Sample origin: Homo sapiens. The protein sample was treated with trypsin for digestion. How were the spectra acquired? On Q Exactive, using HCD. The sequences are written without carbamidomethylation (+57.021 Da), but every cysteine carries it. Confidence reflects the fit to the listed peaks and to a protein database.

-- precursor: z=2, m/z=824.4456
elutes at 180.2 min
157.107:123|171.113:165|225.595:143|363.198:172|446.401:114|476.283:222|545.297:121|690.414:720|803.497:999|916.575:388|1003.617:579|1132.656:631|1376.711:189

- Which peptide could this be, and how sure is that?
  LGTDEESILTLLTSR
Conf.: 99%

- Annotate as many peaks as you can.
  - 157.107: y1-18
- 171.113: b2
- 363.198: y3
- 476.283: y4
- 690.414: y6
- 803.497: y7
- 916.575: y8
- 1003.617: y9
- 1132.656: y10
- 1376.711: y12

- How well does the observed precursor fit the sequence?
  +2.4 ppm, based on a calculated m/z of 824.4436.

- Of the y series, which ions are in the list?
  y3, y4, y6, y7, y8, y9, y10 and y12.